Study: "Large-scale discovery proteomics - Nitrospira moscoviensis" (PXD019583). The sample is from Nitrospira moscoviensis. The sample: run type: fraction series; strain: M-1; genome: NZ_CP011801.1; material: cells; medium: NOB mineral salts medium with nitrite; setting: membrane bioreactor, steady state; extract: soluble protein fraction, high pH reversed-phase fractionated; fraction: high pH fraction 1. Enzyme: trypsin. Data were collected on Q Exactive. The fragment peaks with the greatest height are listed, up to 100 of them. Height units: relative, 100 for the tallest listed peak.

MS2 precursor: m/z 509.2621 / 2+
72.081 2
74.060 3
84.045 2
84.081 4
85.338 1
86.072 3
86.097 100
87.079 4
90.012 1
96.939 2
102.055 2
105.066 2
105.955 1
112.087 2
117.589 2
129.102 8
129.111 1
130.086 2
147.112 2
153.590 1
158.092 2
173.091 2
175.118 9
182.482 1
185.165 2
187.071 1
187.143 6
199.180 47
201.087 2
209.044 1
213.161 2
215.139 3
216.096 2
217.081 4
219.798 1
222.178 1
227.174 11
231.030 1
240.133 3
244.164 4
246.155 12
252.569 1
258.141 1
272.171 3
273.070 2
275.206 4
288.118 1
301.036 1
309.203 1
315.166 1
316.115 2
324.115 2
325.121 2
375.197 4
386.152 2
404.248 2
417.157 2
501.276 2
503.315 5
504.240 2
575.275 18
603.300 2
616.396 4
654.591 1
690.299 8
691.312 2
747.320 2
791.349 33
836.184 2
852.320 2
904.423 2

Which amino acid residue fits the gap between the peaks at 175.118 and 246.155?
With a residue mass of 71.037, alanine (A) matches the gap of 71.037.

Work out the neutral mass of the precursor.
That works out to 1016.510 Da: (m/z − 1.00728) × 2.

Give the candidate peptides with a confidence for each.
LITDAEEAR, 0.99

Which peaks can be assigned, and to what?
74.060 → immonium T
84.045 → immonium E-H2O
86.097 → immonium L/I
102.055 → immonium E
112.087 → immonium R-NH3
158.092 → y1-NH3
173.091 → AE-CO internal
175.118 → y1
187.071 → DA internal
187.143 → IT-CO internal
199.180 → a2
201.087 → AE internal
215.139 → IT internal
217.081 → TD internal
227.174 → b2
246.155 → y2
288.118 → TDA internal
316.115 → DAE internal
375.197 → y3
417.157 → TDAE internal
504.240 → y4
575.275 → y5
690.299 → y6
791.349 → y7

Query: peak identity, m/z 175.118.
m/z 175.118, ion y1, the last residue (R), charge 1+.